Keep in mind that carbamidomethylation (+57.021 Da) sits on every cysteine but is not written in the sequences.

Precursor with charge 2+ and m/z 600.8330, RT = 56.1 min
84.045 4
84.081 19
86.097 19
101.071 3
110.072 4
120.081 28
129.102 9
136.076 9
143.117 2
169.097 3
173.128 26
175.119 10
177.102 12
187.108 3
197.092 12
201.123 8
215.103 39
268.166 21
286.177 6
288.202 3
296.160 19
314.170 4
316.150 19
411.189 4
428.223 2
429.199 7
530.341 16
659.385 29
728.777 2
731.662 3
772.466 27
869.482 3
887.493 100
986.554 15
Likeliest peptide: [Acetyl]-ATVDLEK[GG]LR [0.99]
PTMs: acetylation on the N-terminus and a diglycine remnant of ubiquitin on K7
Chemical formula: C51H89N15O18
Mass error: +0.4 ppm
Cleavages seen: 7 of 8
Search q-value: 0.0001
Protein: ATP-dependent 6-phosphofructokinase, liver type (Pfkl, P12382)
Residues: 2-10
Organism: Mus musculus
Measured neutral mass: 1199.651 Da
Residues the ladder does not order: A1-T2
Peak labels:
m/z 84.05: imm. E-H2O
m/z 86.10: imm. L/I
m/z 173.13: internal-TV-CO
m/z 175.12: y1
m/z 187.11: a2
m/z 197.09: b2-H2O
m/z 201.12: internal-TV
m/z 215.10: b2
m/z 286.18: a3
m/z 288.20: y2
m/z 296.16: b3-H2O
m/z 314.17: b3
m/z 316.15: internal-TVD
m/z 411.19: b4-H2O
m/z 429.20: b4
m/z 530.34: y3
m/z 659.39: y4
m/z 772.47: y5
m/z 869.48: y6-H2O
m/z 887.49: y6
m/z 986.55: y7

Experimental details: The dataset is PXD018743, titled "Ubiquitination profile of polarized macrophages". The sample originates from Mus musculus. Conditions of this sample: material: macrophages; treatment: lipopolysaccharide; extract: K-ε-GG ubiquitin remnant peptide enrichment. Cleaved with trypsin. Data were collected with HCD fragmentation on Q Exactive.